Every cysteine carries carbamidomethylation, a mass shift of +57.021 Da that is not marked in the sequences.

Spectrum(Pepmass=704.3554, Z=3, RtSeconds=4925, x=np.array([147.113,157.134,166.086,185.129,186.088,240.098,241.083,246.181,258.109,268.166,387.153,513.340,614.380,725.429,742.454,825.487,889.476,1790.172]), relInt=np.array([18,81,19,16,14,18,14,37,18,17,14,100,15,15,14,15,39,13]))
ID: ALQEEFGYANVM[Oxidation]QTPGLVK
Confidence in the match: fairly confident
Modified residues: oxidation on M12 | Calculated monoisotopic mass: 2110.0405 Da | Share of listed intensity explained: 87% | Backbone bonds with an ion: 7 of 18 | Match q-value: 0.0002 | Observed mass: 2110.044 Da
Peak labels:
  147.113 y1
  246.181 y2
  513.340 y5
  614.380 y6
  742.454 y7
  889.476 y8
  185.129 b2
  825.487 y8-CH4SO
  157.134 a2
  186.088 int AN
  240.098 int QE-H2O
  258.109 int QE
  268.166 int PGL
  387.153 int QEE

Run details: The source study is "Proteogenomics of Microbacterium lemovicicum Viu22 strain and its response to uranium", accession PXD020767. Derived from Microbacterium sp. LEw-1055. Recorded for this sample: strain: Viu22. Protease: trypsin. The experiment used Q Exactive HF as its mass spectrometer.